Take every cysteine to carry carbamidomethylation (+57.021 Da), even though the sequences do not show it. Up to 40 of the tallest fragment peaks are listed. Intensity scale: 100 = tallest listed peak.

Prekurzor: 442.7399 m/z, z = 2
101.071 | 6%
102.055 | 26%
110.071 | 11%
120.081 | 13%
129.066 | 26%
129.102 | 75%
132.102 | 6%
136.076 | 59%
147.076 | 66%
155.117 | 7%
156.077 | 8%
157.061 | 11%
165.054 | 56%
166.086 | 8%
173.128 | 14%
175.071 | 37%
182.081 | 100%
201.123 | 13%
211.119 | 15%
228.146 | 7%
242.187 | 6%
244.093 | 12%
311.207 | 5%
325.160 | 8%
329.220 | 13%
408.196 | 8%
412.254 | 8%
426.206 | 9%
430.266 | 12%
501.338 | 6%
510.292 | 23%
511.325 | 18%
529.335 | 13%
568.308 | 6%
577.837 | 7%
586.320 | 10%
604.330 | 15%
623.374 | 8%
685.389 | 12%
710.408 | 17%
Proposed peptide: SSSIKTVY, 0.99
Modified residues: none
Theoretical neutral mass: 883.4651 Da
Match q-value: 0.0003
Species: Homo sapiens
Neutral mass: 883.465 Da
Specificity: one end was not made by the enzyme
Order not shown by the fragments: K5-T6
Ion assignments: 136.076 imm. Y, 147.076 a2, 157.061 b2-H2O, 173.128 int(SI-CO), 175.071 b2, 182.081 y1, 201.123 int(SI), 242.187 int(IK), 244.093 b3-H2O, 311.207 int(SIK-H2O), 329.220 int(SIK), 430.266 int(SIKT), 510.292 y4, 586.320 b6-H2O, 604.330 b6, 623.374 y5, 685.389 b7-H2O, 710.408 y6

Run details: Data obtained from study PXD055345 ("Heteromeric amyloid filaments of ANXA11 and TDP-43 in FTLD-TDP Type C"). The sample was taken from Homo sapiens. Cleaved with chymotrypsin. Instrument: Q Exactive Plus; fragmentation: HCD.